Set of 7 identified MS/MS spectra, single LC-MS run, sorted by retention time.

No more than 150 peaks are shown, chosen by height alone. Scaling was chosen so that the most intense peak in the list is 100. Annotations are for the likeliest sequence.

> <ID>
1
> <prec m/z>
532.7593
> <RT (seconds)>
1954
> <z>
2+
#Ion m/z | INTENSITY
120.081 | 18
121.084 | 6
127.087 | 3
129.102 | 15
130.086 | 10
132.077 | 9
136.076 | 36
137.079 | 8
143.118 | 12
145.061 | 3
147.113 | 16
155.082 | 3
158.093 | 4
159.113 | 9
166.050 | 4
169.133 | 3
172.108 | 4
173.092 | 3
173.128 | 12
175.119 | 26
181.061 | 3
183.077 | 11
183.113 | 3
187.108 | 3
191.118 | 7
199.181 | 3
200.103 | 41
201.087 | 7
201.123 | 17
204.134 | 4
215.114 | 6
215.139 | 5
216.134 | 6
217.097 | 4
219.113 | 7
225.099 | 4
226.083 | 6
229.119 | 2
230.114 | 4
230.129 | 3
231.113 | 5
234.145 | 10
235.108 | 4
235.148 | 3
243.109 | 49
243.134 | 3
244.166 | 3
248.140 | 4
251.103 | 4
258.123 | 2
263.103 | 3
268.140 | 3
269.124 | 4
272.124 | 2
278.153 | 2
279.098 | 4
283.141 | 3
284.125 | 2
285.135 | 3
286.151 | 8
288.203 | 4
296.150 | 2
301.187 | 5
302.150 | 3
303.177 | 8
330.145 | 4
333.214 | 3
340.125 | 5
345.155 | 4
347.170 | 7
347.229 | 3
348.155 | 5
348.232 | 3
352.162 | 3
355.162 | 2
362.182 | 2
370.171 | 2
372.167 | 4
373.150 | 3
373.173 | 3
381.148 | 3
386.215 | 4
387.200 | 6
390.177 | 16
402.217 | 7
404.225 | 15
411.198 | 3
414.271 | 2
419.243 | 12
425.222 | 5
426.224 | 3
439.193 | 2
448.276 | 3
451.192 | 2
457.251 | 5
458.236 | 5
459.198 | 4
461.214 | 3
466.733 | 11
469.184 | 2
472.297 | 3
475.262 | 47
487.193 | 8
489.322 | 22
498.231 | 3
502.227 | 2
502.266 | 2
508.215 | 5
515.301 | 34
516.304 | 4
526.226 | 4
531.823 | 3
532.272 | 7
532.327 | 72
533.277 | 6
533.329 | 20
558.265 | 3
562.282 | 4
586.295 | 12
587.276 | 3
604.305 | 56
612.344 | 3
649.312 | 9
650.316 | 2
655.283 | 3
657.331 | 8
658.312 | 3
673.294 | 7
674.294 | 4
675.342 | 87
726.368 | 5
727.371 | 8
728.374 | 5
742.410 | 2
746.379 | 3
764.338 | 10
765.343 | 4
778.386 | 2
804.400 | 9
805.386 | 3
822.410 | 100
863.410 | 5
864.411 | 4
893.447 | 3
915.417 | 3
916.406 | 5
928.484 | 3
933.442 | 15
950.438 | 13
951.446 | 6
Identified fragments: 175.119 y1, 303.177 y2, 404.225 y3, 475.262 y4, 604.305 y5, 675.342 y6, 822.410 y7, 243.109 b2, 390.177 b3, 461.214 b4, 158.093 y1-17, 286.151 y2-17, 386.215 y3-18, 387.200 y3-17, 457.251 y4-18, 458.236 y4-17, 586.295 y5-18, 587.276 y5-17, 657.331 y6-18, 658.312 y6-17, 804.400 y7-18, 805.386 y7-17, 933.442 y8-17, 466.733 y8-18(2+), 225.099 b2-18, 226.083 b2-17, 372.167 b3-18, 373.150 b3-17, 215.114 a2, 362.182 a3, 155.082 internal-AT-18, 173.092 internal-AT, 183.077 internal-AE-18, 191.118 internal-FA-28, 201.087 internal-AE, 219.113 internal-FA, 230.114 internal-TQ, 272.124 internal-AEA, 330.145 internal-FAE-18, 347.170 internal-QFA, 348.155 internal-FAE, 373.173 internal-AEAT, 120.081 immonium F
Interpretation: (carb)-AQFAEATQR
Confidence: 0.99
PTMs: carbamylation on the N-terminus | Matched intensity: 46% | Residues whose order the peaks leave open: A1-Q2

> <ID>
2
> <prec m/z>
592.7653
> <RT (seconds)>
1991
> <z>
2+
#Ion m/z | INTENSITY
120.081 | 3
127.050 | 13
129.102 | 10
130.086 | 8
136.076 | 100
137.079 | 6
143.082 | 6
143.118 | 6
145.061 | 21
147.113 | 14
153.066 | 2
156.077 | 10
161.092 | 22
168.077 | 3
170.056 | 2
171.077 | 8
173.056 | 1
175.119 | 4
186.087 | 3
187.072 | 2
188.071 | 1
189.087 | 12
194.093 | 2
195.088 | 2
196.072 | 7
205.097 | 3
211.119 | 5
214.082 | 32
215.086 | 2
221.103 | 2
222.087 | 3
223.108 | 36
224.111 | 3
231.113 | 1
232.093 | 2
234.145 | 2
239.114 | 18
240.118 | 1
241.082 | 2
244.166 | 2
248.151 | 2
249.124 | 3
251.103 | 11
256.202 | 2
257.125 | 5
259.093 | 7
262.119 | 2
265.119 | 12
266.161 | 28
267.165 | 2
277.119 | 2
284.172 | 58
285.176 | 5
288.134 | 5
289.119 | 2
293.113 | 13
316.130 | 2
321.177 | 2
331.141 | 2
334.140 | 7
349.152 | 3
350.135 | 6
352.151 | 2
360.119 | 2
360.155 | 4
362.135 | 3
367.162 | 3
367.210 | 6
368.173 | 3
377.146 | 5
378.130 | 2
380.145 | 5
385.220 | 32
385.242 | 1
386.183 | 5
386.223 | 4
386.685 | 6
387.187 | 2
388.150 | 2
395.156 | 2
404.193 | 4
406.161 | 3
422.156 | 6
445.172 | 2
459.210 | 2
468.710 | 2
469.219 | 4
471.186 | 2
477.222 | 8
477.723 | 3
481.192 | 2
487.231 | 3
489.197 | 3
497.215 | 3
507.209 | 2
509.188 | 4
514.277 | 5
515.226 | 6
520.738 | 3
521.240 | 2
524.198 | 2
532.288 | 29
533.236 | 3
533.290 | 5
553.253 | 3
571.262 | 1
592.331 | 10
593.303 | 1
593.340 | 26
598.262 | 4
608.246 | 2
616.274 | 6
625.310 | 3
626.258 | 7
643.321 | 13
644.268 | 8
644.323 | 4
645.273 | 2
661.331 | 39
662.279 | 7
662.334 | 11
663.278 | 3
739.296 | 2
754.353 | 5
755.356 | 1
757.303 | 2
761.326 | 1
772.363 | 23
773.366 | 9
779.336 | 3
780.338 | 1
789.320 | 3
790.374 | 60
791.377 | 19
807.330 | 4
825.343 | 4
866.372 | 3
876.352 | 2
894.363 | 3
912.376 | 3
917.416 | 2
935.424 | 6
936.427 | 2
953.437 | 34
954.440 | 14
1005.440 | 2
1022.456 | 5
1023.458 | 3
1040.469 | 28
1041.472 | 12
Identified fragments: 147.113 y1, 284.172 y2, 385.220 y3, 532.288 y4, 661.331 y5, 790.374 y6, 953.437 y7, 477.222 y7(2+), 1040.469 y8, 520.738 y8(2+), 145.061 b1, 232.093 b2, 395.156 b3, 524.198 b4, 129.102 y1-18, 130.086 y1-17, 266.161 y2-18, 367.210 y3-18, 514.277 y4-18, 643.321 y5-18, 772.363 y6-18, 386.685 y6-18(2+), 935.424 y7-18, 468.710 y7-17(2+), 1022.456 y8-18, 214.082 b2-18, 377.146 b3-18, 367.162 a3, 211.119 internal-TH-28, 221.103 internal-TH-18, 223.108 internal-SY-28, 231.113 internal-FT-18, 239.114 internal-TH, 241.082 internal-EE-18, 249.124 internal-FT, 251.103 internal-SY, 259.093 internal-EE, 265.119 internal-YE-28, 277.119 internal-EF, 293.113 internal-YE, 362.135 internal-SYE-18, 368.173 internal-FTH-18, 380.145 internal-SYE, 386.183 internal-FTH, 388.150 internal-EEF-18, 406.161 internal-EEF, 422.156 internal-YEE, 507.209 internal-EEFT, 509.188 internal-SYEE, 515.226 internal-EFTH, 120.081 immonium F, 136.076 immonium Y, 137.079 immonium Y iso1, 215.086 b2-18 iso1, 224.111 internal-SY-28 iso1, 240.118 internal-TH iso1, 267.165 y2-18 iso1, 285.176 y2 iso1, 386.223 y3 iso1, 387.187 y6-18(2+) iso1, 477.723 y7(2+) iso1, 521.240 y8(2+) iso1, 533.290 y4 iso1, 644.323 y5-18 iso1, 662.334 y5 iso1, 773.366 y6-18 iso1, 791.377 y6 iso1, 936.427 y7-18 iso1, 954.440 y7 iso1, 1023.458 y8-18 iso1, 1041.472 y8 iso1
Interpretation: (carb)-TSYEEFTHK
Confidence: 0.99
PTMs: carbamylation on the N-terminus | Matched intensity: 73% | Residues whose order the peaks leave open: none

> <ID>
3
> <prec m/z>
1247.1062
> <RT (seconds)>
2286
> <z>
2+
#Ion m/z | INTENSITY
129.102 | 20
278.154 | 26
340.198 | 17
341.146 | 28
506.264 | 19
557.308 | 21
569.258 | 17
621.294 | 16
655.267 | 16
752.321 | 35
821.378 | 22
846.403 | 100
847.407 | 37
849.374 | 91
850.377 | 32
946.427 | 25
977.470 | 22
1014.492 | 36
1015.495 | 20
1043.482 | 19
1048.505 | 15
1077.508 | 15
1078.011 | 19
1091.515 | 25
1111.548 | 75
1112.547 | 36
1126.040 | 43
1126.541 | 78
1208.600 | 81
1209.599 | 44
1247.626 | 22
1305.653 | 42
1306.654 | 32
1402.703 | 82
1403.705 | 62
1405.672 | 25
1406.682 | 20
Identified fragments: 278.154 y2, 506.264 y4, 621.294 y5, 846.403 y7, 1014.492 y9, 1111.548 y10, 1208.600 y11, 1305.653 y12, 1402.703 y13, 1077.508 y21(2+), 1126.040 y22(2+), 340.198 b3, 1091.515 b11, 129.102 y1-18, 341.146 internal-PQD, 557.308 internal-PPPPPA, 569.258 internal-PQDVE, 847.407 y7 iso1, 1015.495 y9 iso1, 1078.011 y21(2+) iso1, 1112.547 y10 iso1, 1126.541 y22(2+) iso1, 1209.599 y11 iso1, 1306.654 y12 iso1, 1403.705 y13 iso1
Interpretation: (carb)-AKPPPGGGEQEPPPPPAPQDVEMK
Confidence: 0.90
PTMs: carbamylation on the N-terminus | Matched intensity: 74% | Residues whose order the peaks leave open: A1-K2, P4-E11, P16-A17, P18-Q19, V21-E22, M23-K24

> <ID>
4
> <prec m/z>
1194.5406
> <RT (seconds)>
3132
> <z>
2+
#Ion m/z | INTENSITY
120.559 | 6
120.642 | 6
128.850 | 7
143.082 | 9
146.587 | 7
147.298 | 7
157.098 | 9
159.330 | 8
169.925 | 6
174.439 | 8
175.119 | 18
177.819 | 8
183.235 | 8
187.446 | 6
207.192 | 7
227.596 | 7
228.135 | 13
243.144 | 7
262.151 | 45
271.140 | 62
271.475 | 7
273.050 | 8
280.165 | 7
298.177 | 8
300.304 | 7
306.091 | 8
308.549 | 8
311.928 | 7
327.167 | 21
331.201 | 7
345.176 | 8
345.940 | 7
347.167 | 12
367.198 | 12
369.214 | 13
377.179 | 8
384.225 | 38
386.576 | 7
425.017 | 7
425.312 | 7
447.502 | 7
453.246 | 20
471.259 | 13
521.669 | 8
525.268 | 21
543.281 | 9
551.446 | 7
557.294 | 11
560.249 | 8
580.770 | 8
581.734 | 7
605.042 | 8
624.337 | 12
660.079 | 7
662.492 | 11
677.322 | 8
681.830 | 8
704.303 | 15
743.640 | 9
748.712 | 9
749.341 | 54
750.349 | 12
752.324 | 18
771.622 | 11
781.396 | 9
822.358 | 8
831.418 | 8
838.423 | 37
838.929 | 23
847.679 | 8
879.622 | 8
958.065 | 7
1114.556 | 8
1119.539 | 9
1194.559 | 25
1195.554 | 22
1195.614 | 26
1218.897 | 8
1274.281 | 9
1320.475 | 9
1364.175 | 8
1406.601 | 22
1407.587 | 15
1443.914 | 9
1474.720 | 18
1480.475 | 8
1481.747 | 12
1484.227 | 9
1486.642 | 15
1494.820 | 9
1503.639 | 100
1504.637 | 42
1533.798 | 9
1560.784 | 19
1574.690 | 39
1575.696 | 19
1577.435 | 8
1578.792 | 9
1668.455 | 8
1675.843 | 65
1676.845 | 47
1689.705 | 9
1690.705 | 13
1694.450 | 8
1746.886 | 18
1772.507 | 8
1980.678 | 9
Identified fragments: 175.119 y1, 262.151 y2, 377.179 y3, 749.341 y7, 1406.601 y13, 1503.639 y14, 752.324 y14(2+), 1574.690 y15, 1689.705 y16, 143.082 b1, 271.140 b2, 384.225 b3, 471.259 b4, 367.198 b3-17, 453.246 b4-18, 243.144 a2, 750.349 y7 iso1, 1504.637 y14 iso1, 1575.696 y15 iso1, 1690.705 y16 iso1
Interpretation: (carb)-VQISEVDAPPEGDQMPSSTDSR
Confidence: 0.99
PTMs: carbamylation on the N-terminus | Matched intensity: 36% | Residues whose order the peaks leave open: E5-V6, P10-M15, P16-T19

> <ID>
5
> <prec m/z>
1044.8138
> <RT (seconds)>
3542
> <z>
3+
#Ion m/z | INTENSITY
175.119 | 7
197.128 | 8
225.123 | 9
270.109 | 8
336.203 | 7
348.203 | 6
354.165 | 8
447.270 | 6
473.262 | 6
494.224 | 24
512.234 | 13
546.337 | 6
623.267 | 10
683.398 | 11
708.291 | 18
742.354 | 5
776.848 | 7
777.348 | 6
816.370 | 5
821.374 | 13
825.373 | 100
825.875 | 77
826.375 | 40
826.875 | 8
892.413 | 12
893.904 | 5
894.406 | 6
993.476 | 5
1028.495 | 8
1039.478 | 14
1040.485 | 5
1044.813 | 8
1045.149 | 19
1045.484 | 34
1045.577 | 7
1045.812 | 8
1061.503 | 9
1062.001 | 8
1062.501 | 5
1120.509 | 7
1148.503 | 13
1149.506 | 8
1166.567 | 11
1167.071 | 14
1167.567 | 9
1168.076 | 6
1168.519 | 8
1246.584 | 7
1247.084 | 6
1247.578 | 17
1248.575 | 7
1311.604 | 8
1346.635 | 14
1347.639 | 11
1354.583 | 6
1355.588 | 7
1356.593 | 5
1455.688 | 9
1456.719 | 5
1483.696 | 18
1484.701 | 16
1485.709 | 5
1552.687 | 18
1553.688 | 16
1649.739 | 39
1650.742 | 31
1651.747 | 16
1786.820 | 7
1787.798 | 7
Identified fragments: 175.119 y1, 708.291 y6, 821.374 y7, 892.413 y8, 1039.478 y9, 1168.519 y10, 1354.583 y12, 1552.687 y14, 776.848 y14(2+), 1649.739 y15, 825.373 y15(2+), 893.904 y16(2+), 1061.503 y19(2+), 1166.567 y21(2+), 1246.584 y22(2+), 225.123 b2, 354.165 b3, 512.234 b5, 1148.503 b10, 1247.578 b11, 1346.635 b12, 1483.696 b13, 742.354 b13(2+), 816.370 y15-18(2+), 494.224 b5-18, 623.267 b6-18, 197.128 a2, 1120.509 a10, 1044.813 precursor(3+), 336.203 internal-HVV, 348.203 internal-PLH, 447.270 internal-PLHV, 473.262 internal-HVVH, 546.337 internal-PLHVV, 683.398 internal-PLHVVH, 777.348 y14(2+) iso1, 825.875 y15(2+) iso1, 826.375 y15(2+) iso2, 826.875 y15(2+) iso3, 894.406 y16(2+) iso1, 1040.485 y9 iso1, 1045.149 precursor(3+) iso1, 1045.484 precursor(3+) iso2, 1045.812 precursor(3+) iso3, 1062.001 y19(2+) iso1, 1062.501 y19(2+) iso2, 1149.506 b10 iso1, 1167.071 y21(2+) iso1, 1167.567 y21(2+) iso2, 1168.076 y21(2+) iso3, 1247.084 y22(2+) iso1, 1248.575 b11 iso1, 1347.639 b12 iso1, 1355.588 y12 iso1, 1356.593 y12 iso2, 1484.701 b13 iso1, 1485.709 b13 iso2, 1553.688 y14 iso1, 1650.742 y15 iso1, 1651.747 y15 iso2
Interpretation: (pyro)-QLEGTEC(cam)PLHVVHPPTGEEFALGC(cam)GVC(cam)R
Confidence: 0.99
PTMs: cyclisation to pyroglutamate on the N-terminus, carbamidomethylation on C7, carbamidomethylation on C24 and carbamidomethylation on C27 | Matched intensity: 93% | Residues whose order the peaks leave open: Q1-L2, G4-T5, P8-L9, P15-T16, G17-E18, G23-C27

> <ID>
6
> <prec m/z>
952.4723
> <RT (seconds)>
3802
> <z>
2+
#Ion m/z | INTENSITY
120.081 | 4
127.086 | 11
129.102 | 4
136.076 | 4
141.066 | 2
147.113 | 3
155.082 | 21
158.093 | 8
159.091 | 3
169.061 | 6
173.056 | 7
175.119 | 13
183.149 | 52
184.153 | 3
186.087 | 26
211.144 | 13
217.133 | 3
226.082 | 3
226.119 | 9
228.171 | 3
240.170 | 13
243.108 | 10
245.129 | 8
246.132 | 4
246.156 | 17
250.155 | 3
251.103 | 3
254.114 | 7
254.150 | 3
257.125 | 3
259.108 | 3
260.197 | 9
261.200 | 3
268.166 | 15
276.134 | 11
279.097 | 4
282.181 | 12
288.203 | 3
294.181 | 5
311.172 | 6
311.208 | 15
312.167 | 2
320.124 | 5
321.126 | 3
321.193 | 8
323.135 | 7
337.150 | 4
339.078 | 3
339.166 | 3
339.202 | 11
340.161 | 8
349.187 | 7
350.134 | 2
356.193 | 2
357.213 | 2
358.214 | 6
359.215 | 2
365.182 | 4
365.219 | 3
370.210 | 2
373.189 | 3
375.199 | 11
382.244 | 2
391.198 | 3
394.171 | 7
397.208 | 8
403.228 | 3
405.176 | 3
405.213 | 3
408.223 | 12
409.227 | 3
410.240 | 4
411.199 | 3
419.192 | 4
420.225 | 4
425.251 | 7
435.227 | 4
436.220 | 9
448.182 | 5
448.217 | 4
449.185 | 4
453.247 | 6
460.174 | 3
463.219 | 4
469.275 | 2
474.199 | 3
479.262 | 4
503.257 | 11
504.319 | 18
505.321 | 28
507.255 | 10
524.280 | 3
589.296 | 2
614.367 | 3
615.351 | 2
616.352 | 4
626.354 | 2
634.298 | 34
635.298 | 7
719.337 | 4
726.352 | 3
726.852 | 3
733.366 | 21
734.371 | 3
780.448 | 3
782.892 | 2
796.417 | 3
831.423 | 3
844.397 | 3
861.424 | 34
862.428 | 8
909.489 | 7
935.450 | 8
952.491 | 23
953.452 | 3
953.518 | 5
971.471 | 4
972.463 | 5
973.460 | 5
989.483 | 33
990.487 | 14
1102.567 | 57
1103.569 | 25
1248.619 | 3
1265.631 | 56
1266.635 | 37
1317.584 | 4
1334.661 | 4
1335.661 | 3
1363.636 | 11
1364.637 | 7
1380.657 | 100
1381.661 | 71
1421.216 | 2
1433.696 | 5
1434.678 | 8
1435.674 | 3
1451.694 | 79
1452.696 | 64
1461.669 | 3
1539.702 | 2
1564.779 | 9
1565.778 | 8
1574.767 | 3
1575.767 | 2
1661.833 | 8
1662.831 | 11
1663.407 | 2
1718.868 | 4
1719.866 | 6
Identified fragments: 175.119 y1, 246.156 y2, 375.199 y3, 503.257 y4, 634.298 y5, 733.366 y6, 861.424 y7, 989.483 y8, 1102.567 y9, 1265.631 y10, 1380.657 y11, 1451.694 y12, 726.352 y12(2+), 1564.779 y13, 782.892 y13(2+), 1661.833 y14, 831.423 y14(2+), 1718.868 y15, 186.087 b2, 243.108 b3, 340.161 b4, 453.247 b5, 524.280 b6, 844.397 y7-17, 971.471 y8-18, 972.463 y8-17, 1363.636 y11-17, 1433.696 y12-18, 1434.678 y12-17, 169.061 b2-17, 226.082 b3-17, 323.135 b4-17, 436.220 b5-17, 507.255 b6-17, 158.093 a2, 312.167 a4, 425.251 a5, 127.086 internal-GP-28, 155.082 internal-GP, 183.149 internal-PI-28, 211.144 internal-PI, 226.119 internal-AGP, 251.103 internal-N(deam)Y-28, 257.125 internal-QQ, 268.166 internal-GPI, 279.097 internal-N(deam)Y, 282.181 internal-PIA, 339.202 internal-AGPI, 350.134 internal-AN(deam)Y, 356.193 internal-QQV, 370.210 internal-LQQ, 397.208 internal-PIAN(deam), 405.213 internal-YLQ, 463.219 internal-IAN(deam)Y, 469.275 internal-LQQV, 136.076 immonium Y, 184.153 internal-PI-28 iso1, 635.298 y5 iso1, 726.852 y12(2+) iso1, 734.371 y6 iso1, 862.428 y7 iso1, 973.460 y8-17 iso1, 990.487 y8 iso1, 1103.569 y9 iso1, 1266.635 y10 iso1, 1364.637 y11-17 iso1, 1381.661 y11 iso1, 1435.674 y12-17 iso1, 1452.696 y12 iso1, 1565.778 y13 iso1, 1662.831 y14 iso1, 1719.866 y15 iso1
Interpretation: NAGPIAN(deam)YLQQVMQEAR
Confidence: 0.99
PTMs: deamidation on N7 | Matched intensity: 73% | Residues whose order the peaks leave open: N1-A2

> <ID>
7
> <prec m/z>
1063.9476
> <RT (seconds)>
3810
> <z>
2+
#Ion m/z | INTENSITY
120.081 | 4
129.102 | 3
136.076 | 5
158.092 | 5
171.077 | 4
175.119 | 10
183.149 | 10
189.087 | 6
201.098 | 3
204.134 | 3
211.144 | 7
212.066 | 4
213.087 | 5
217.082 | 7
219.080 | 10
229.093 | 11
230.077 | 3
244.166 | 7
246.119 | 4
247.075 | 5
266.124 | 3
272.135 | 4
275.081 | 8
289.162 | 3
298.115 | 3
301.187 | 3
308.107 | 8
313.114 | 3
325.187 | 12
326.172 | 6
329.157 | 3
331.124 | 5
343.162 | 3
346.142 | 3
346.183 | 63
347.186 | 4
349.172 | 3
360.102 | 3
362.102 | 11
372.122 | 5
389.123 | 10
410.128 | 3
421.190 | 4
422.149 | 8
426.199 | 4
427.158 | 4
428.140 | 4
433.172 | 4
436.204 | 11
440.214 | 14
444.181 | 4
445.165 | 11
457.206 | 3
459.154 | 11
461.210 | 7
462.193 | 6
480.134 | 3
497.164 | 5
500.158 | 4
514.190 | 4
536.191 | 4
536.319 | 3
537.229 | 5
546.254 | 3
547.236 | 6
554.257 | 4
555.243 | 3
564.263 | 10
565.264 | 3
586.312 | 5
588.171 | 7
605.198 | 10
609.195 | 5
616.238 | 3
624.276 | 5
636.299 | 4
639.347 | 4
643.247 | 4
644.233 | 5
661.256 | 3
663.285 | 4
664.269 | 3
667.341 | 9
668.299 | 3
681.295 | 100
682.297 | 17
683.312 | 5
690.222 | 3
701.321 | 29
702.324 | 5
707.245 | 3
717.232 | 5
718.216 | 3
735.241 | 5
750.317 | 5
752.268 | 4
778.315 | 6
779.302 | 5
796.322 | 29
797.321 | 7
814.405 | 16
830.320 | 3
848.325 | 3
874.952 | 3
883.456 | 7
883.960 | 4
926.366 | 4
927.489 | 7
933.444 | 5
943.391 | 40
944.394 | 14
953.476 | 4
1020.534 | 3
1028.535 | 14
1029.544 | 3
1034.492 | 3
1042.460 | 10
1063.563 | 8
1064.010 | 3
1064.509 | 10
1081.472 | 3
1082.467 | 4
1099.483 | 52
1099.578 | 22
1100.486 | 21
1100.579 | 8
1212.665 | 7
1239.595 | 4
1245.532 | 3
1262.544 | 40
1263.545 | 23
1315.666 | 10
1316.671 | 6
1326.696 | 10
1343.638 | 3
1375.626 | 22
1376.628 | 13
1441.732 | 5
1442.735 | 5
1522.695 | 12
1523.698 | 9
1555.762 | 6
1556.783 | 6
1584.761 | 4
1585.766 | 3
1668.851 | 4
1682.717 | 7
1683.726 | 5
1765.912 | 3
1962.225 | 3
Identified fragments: 175.119 y1, 289.162 y2, 346.183 y3, 461.210 y4, 624.276 y5, 681.295 y6, 796.322 y7, 943.391 y8, 1042.460 y9, 1099.483 y10, 1262.544 y11, 1375.626 y12, 1522.695 y13, 1682.717 y14, 217.082 b2, 331.124 b3, 445.165 b4, 605.198 b5, 752.268 b6, 158.092 y1-17, 272.135 y2-17, 329.157 y3-17, 444.181 y4-17, 663.285 y6-18, 664.269 y6-17, 778.315 y7-18, 779.302 y7-17, 926.366 y8-17, 1081.472 y10-18, 313.114 b3-18, 427.158 b4-18, 428.140 b4-17, 588.171 b5-17, 735.241 b6-17, 848.325 b7-17, 189.087 a2, 201.098 internal-NN-28, 229.093 internal-NN, 275.081 internal-NC(cam), 308.107 internal-C(cam)F, 389.123 internal-NNC(cam), 421.190 internal-C(cam)FL, 422.149 internal-NC(cam)F, 536.191 internal-NNC(cam)F, 120.081 immonium F, 136.076 immonium Y, 347.186 y3 iso1, 682.297 y6 iso1, 797.321 y7 iso1, 944.394 y8 iso1, 1082.467 y10-18 iso1, 1100.486 y10 iso1, 1263.545 y11 iso1, 1376.628 y12 iso1, 1523.698 y13 iso1, 1683.726 y14 iso1
Interpretation: SENNC(cam)FLYGVFN(deam)GYDGNR
Confidence: 0.99
PTMs: carbamidomethylation on C5 and deamidation on N12 | Matched intensity: 56% | Residues whose order the peaks leave open: S1-E2

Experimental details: The sample was taken from Homo sapiens. Sample conditions: clinical group: histologically normal; time: adult; material: CD4+ T cells; extract: basic reversed-phase peptide fractionation; method: basic reversed-phase fractionation, LTQ Orbitrap Elite; fraction: 11. Proteins were proteolysed with trypsin. The fragments were produced by HCD.